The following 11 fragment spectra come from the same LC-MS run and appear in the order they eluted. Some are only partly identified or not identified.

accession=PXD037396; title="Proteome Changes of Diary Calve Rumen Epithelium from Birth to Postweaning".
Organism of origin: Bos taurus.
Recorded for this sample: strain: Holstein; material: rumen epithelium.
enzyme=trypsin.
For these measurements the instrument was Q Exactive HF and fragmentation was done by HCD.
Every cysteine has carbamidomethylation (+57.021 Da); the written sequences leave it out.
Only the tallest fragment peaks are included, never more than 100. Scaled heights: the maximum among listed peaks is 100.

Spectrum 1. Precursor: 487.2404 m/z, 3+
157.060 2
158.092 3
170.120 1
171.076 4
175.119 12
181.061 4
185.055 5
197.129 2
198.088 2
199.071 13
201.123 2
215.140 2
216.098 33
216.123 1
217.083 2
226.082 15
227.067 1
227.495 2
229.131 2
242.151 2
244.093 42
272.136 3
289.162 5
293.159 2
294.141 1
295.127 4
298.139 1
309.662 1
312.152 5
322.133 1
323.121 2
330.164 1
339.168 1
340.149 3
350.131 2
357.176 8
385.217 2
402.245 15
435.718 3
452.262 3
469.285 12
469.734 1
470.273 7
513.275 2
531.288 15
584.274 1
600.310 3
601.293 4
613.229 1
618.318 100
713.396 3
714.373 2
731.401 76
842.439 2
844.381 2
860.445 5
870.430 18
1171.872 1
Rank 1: no reliable match
Precursor neutral mass: 1458.699 Da
Part of the spectrum fits: NEISELNR, charge 2, m/z 487.75; its peaks: 175.119: y1; 244.093: b2; 289.162: y2; 357.176: b3; 402.245: y3; 531.288: y4; 618.318: y5; 731.401: y6; 860.445: y7

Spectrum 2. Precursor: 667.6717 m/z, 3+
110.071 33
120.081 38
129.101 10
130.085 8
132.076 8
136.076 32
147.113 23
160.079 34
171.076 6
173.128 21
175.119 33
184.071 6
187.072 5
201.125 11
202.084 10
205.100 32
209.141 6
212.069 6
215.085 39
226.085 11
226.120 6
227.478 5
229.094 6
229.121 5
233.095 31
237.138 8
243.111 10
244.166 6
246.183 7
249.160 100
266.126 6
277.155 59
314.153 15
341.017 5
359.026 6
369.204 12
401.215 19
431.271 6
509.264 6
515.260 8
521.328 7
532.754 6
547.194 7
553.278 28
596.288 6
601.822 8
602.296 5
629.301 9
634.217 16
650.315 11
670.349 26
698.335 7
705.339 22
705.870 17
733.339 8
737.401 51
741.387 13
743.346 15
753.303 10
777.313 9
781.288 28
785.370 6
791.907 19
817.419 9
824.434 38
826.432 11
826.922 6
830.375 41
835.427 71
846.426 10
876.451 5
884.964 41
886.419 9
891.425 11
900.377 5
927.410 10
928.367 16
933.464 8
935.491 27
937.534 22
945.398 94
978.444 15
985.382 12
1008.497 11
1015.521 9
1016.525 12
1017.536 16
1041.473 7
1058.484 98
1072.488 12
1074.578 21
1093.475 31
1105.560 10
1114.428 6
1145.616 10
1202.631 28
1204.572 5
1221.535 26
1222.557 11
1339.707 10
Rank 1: MTVSTAAHGAHLSPQLSHR [99%]
Mods: none
Species: Bos taurus
Precursor neutral mass: 1999.993 Da
Fragment matches: 110.071: immonium H; 175.119: y1; 205.100: a2; 215.085: b2-18; 233.095: b2; 266.126: internal AHG; 314.153: b3-18; 369.204: y6^2+; 532.754: b11^2+; 601.822: y11^2+; 670.349: y12^2+; 705.870: y13^2+; 737.401: y6; 741.387: y14^2+; 791.907: y15^2+; 824.434: y7; 826.432: y16-18^2+; 826.922: y16-17^2+; 835.427: y16^2+; 876.451: y17-17^2+; 884.964: y17^2+; 935.491: y18^2+; 937.534: y8; 1074.578: y9; 1145.616: y10; 1202.631: y11; 1339.707: y12
Further peaks fit a co-eluting peptide: CRDDSFFGETSHNYHK, charge 3, m/z 667.28; its peaks: 147.113: y1; 547.194: b4; 698.335: y5; 781.288: b6; 785.370: y6; 886.419: y7; 985.382: b8; 1114.428: b9

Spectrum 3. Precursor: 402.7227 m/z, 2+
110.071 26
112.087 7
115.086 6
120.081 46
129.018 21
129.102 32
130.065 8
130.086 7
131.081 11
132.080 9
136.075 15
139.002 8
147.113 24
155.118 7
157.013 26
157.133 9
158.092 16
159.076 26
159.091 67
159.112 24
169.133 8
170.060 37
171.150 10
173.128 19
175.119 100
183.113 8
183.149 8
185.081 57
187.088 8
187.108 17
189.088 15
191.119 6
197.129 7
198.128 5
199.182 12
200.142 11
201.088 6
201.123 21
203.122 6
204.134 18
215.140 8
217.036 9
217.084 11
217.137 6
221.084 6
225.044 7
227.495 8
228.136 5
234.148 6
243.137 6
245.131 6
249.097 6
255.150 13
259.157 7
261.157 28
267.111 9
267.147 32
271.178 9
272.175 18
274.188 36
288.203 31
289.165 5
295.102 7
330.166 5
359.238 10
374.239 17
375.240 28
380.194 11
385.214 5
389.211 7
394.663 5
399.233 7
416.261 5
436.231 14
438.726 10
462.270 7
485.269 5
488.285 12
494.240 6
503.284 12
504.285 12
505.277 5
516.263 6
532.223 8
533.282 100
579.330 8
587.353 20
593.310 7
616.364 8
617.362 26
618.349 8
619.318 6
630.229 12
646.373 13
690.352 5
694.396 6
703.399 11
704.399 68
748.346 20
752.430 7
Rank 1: ASINMLR [30%]; alternatively SALPFNR [30%]
Precursor neutral mass: 803.431 Da
Fragment matches, taking the likeliest candidate: 112.087: immonium R-17; 131.081: a2; 158.092: y1-17; 159.076: b2; 175.119: y1; 267.147: y4^2+; 271.178: y2-17; 288.203: y2; 516.263: y4-17; 533.282: y4; 646.373: y5

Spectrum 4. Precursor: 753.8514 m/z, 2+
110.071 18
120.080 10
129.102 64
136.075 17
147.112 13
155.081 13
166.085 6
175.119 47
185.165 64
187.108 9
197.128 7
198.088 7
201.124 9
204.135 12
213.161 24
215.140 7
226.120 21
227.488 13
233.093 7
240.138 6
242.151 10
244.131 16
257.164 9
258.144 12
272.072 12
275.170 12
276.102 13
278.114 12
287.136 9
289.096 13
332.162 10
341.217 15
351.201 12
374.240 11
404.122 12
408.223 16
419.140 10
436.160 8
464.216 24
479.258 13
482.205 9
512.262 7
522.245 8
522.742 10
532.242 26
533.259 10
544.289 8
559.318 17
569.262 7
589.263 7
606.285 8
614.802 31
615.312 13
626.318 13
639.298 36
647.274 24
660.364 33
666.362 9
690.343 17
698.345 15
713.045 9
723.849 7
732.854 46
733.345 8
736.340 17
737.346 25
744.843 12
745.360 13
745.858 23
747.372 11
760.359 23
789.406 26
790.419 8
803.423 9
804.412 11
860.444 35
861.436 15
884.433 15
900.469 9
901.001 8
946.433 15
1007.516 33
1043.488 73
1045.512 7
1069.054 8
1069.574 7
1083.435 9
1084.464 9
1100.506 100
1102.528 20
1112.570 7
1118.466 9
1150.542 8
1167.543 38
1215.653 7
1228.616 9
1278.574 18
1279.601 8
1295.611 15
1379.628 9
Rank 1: YDKGPWLDQNDR [99%]
Mods: none
Species: Bos taurus
Precursor neutral mass: 1505.688 Da
Fragment matches: 136.075: immonium Y; 175.119: y1; 464.216: b4; 522.245: y8^2+; 522.742: y8^2+ M+1; 532.242: y4; 606.285: y10-17^2+; 614.802: y10^2+; 647.274: y5; 744.843: parent-18^2+; 760.359: y6; 860.444: b7; 946.433: y7; 1043.488: y8; 1100.506: y9; 1228.616: y10

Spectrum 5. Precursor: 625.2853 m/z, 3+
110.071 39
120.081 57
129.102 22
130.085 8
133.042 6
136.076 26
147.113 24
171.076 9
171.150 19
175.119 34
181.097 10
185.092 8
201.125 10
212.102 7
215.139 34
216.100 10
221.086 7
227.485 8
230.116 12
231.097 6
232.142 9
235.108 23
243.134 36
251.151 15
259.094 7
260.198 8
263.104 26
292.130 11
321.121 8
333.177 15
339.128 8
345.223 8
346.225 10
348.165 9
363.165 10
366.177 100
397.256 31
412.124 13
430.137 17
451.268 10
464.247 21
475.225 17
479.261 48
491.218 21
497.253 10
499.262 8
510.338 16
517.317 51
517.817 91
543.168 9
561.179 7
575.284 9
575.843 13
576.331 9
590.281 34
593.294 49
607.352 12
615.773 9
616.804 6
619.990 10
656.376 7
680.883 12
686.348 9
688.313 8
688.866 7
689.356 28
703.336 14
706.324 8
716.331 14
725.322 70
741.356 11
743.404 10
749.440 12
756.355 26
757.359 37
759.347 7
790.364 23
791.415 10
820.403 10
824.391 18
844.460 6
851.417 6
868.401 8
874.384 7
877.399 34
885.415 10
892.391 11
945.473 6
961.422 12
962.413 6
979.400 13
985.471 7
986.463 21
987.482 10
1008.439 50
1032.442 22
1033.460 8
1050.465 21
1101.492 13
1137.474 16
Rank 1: ELYHYADSAVTCTSTR [99%]
Mods: only the fixed ones
Species: Bos taurus
Precursor neutral mass: 1872.834 Da
Fragment matches: 110.071: immonium H; 133.042: immonium C(cam); 136.076: immonium Y; 175.119: y1; 215.139: a2; 243.134: b2; 363.165: y6^2+; 464.247: y4; 688.313: b5-18; 706.324: b5; 725.322: y6; 759.347: b6-18; 824.391: y7; 874.384: b7-18; 892.391: b7; 961.422: b8-18; 979.400: b8; 1032.442: b9-18; 1050.465: b9
Further peaks fit a co-eluting peptide: IEMSSLDGENR, charge 2, m/z 625.79; its peaks: 475.225: y4; 703.336: y6; 790.364: y7; 877.399: y8; 962.413: b9; 1008.439: y9

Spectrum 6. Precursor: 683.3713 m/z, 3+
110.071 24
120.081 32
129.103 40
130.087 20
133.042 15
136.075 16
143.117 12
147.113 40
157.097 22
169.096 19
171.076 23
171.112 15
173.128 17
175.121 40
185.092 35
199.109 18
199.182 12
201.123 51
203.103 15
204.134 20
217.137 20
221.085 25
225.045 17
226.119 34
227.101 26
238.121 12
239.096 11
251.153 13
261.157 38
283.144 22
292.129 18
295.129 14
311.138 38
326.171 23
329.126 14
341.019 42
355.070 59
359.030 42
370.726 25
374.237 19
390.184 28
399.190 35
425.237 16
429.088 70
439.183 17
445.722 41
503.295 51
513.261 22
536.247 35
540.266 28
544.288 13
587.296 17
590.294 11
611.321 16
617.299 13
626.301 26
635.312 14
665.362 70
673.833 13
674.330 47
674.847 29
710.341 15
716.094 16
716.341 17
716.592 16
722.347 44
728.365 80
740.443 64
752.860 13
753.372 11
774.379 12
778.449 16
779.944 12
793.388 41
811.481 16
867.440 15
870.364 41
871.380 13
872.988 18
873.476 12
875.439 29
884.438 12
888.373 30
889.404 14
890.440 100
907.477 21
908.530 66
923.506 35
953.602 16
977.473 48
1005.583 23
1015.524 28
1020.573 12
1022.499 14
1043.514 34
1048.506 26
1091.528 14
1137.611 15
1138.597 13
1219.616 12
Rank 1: TTTWQRPTAPPAPQVLQR [98%]
Mods: none
Species: Bos taurus
Precursor neutral mass: 2047.092 Da
Fragment matches: 175.121: y1; 185.092: b2-18; 203.103: b2; 370.726: y6^2+; 503.295: y9^2+; 513.261: b9-18^2+; 740.443: y6; 774.379: b6; 779.944: y14^2+; 811.481: y7; 872.988: y15^2+; 873.476: b16^2+; 908.530: y8; 923.506: y16^2+; 1005.583: y9; 1043.514: b9; 1219.616: b11-18

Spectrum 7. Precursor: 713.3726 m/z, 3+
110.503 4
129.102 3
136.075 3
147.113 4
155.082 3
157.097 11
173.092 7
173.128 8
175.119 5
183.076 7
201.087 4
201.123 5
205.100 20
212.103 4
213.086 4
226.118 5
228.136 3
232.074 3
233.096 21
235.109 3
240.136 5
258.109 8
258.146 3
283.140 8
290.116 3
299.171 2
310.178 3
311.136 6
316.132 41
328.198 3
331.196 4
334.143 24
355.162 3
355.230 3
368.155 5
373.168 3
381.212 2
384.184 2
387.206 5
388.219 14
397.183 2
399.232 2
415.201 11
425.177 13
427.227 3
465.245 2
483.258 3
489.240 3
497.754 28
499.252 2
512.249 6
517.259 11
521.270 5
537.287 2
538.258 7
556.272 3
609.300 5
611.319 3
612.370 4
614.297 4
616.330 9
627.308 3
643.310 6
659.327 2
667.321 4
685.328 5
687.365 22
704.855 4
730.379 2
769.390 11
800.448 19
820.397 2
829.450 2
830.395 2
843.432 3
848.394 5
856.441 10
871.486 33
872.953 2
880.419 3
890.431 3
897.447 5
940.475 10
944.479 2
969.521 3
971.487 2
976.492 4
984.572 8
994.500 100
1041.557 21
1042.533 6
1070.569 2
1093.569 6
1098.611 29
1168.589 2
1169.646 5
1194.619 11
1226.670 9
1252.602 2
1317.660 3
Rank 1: KQELIEDLQPDVNQNVQK [90%]
Mods: none
Species: Bos taurus
Precursor neutral mass: 2137.096 Da
Fragment matches: 129.102: y1-18; 147.113: y1; 240.136: b2-17; 258.146: y2-17; 521.270: y9^2+; 612.370: b5; 616.330: y5; 730.379: y6; 829.450: y7; 856.441: b7; 944.479: y8; 969.521: b8; 1194.619: b10
Further peaks fit a co-eluting peptide: EAGAGGLAIAVEGPSK, charge 2, m/z 713.88; its peaks: 201.087: b2; 258.109: b3; 331.196: y3; 388.219: y4; 517.259: y5; 556.272: b7; 627.308: b8; 687.365: y7; 800.448: y8; 871.486: y9; 984.572: y10; 1098.611: y12; 1169.646: y13; 1226.670: y14

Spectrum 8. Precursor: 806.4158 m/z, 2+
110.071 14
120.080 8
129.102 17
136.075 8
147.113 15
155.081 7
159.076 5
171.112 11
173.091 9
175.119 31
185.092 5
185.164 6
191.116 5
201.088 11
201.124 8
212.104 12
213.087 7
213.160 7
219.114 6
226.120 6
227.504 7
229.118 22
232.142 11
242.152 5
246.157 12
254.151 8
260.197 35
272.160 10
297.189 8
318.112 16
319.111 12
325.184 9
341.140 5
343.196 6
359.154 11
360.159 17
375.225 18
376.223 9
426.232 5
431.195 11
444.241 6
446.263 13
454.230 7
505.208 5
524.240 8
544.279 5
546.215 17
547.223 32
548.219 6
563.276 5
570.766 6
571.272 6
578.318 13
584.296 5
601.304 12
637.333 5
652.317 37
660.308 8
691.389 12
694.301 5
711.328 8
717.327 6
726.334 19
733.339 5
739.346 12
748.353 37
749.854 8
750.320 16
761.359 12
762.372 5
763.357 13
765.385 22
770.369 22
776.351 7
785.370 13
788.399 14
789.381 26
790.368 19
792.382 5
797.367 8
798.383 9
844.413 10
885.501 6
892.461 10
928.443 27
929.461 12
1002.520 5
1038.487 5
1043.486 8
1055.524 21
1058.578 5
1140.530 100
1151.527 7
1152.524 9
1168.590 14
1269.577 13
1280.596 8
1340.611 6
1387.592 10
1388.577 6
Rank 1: unidentified
Precursor neutral mass: 1610.817 Da

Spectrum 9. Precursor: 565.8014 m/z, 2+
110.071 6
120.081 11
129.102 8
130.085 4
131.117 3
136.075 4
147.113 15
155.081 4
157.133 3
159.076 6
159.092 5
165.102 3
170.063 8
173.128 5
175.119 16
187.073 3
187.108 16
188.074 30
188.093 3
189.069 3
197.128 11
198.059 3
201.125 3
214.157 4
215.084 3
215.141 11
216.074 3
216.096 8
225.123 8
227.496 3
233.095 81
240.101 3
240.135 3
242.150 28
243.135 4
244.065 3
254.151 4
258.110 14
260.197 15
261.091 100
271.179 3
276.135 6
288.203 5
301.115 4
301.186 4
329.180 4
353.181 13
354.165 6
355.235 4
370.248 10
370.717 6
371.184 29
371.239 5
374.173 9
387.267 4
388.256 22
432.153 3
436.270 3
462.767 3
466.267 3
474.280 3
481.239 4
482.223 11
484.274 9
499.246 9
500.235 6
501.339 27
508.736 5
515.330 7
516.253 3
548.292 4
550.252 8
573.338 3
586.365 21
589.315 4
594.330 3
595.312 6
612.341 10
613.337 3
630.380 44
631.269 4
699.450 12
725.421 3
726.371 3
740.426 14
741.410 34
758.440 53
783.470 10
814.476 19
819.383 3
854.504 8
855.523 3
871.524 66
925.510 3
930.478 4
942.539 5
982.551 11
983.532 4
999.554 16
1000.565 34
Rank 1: MGQDLAQVLR [90%]
Mods: none
Species: Bos taurus
Precursor neutral mass: 1129.588 Da
Fragment matches: 175.119: y1; 189.069: b2; 271.179: y2-17; 288.203: y2; 370.248: y3-17; 387.267: y3; 432.153: b4; 462.767: y8-18^2+; 515.330: y4; 586.365: y5; 699.450: y6; 814.476: y7; 925.510: y8-17; 942.539: y8; 999.554: y9

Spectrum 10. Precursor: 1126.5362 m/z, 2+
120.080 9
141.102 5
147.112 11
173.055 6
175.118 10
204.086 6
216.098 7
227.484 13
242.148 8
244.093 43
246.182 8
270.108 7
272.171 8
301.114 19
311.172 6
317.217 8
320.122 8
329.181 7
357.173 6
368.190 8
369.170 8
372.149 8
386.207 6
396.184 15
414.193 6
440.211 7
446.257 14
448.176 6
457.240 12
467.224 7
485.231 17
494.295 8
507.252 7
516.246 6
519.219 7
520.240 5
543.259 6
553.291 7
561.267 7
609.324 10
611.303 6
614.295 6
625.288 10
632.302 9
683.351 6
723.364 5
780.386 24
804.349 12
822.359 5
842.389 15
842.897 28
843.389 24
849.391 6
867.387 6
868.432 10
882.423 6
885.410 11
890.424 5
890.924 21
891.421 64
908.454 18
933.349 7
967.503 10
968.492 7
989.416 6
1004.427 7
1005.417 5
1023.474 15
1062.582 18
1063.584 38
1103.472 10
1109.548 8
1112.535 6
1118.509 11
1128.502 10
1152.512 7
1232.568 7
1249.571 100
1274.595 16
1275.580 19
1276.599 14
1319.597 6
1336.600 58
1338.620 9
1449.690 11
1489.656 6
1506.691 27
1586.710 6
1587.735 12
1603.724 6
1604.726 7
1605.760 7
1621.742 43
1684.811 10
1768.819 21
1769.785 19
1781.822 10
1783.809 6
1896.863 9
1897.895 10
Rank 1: GDALGAFNGLSPEDQGNYEAVK [90%]
Mods: none
Precursor neutral mass: 2251.058 Da
Fragment matches: 120.080: immonium F; 147.112: y1; 173.055: b2; 216.098: a3; 242.148: internal ALG; 244.093: b3; 246.182: y2; 301.114: internal DQG; 317.217: y3; 329.181: a4; 357.173: b4; 396.184: b5-18; 414.193: b5; 446.257: y4; 457.240: a6; 467.224: b6-18; 485.231: b6; 609.324: y5; 614.295: b7-18; 625.288: y11^2+; 632.302: b7; 723.364: y6; 780.386: y7; 890.424: y8-18; 891.421: y8-17; 908.454: y8; 1023.474: y9; 1152.512: y10; 1249.571: y11; 1319.597: y12-17; 1336.600: y12; 1449.690: y13; 1489.656: y14-17; 1506.691: y14; 1603.724: y15-17; 1604.726: y15-17 M+1

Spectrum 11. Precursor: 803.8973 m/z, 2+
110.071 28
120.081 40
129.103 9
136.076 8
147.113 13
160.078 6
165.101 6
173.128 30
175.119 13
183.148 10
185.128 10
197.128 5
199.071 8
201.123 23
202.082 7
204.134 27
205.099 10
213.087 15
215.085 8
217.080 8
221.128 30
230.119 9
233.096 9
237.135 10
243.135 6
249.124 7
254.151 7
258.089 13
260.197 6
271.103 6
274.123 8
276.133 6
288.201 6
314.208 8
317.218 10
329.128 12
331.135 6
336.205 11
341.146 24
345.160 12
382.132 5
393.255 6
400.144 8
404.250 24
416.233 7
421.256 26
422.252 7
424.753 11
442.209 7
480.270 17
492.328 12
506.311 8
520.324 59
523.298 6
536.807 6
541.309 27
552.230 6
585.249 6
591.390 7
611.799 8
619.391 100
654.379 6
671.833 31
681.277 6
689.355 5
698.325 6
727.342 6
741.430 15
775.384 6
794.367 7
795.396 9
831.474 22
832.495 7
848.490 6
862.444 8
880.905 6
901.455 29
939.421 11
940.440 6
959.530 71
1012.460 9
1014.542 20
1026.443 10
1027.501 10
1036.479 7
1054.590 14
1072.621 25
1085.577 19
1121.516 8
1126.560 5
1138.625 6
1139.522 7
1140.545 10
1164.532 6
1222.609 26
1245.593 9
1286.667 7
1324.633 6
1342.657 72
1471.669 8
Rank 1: LACPVYQCFHAIK [60%]
Precursor neutral mass: 1605.780 Da
Fragment matches: 110.071: immonium H; 120.081: immonium F; 129.103: y1-18; 136.076: immonium Y; 147.113: y1; 185.128: b2; 260.197: y2; 314.208: y3-17; 345.160: b3; 442.209: b4; 775.384: y6; 795.396: parent-17^2+; 1139.522: b9; 1245.593: y10-17